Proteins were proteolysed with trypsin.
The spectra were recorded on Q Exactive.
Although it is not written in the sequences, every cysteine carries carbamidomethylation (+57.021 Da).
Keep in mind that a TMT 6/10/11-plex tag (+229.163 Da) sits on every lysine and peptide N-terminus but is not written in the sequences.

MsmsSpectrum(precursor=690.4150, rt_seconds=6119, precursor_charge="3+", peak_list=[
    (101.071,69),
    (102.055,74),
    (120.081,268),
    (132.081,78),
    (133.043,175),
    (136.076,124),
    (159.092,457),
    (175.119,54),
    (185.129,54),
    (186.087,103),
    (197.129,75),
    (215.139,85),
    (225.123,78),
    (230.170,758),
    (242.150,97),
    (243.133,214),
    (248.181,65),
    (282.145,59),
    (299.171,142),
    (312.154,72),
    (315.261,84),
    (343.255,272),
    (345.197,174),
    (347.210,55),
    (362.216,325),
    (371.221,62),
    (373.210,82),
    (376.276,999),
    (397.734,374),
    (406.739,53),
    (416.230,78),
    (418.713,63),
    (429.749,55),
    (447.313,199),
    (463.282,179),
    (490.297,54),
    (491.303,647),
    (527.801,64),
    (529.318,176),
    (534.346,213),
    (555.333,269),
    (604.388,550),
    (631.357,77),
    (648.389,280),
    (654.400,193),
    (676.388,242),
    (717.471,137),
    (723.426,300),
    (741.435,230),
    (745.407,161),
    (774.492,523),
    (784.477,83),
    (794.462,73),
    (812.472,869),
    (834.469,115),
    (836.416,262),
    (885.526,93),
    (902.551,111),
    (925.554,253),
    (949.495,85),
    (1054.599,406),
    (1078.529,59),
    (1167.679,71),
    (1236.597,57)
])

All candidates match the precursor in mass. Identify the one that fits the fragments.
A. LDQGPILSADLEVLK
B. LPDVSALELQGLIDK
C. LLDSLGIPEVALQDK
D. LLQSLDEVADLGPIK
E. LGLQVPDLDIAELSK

B

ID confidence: 99%
Matched peaks: 101.071 imm(Q) | 102.055 imm(E) | 185.129 int AL | 186.087 int QG | 215.139 int LE-CO | 225.123 int LE-H2O | 230.170 tag ion | 242.150 int LQ | 243.133 int LE | 299.171 int LQG | 312.154 int PDV | 315.261 a1 | 343.255 b1 | 376.276 y1 | 491.303 y2 | 555.333 b3 | 604.388 y3 | 654.400 b4 | 717.471 y4 | 723.426 b5-H2O | 741.435 b5 | 774.492 y5 | 784.477 a6 | 794.462 b6-H2O | 812.472 b6 | 885.526 y6-NH3 | 902.551 y6 | 925.554 b7 | 1054.599 b8 | 1167.679 b9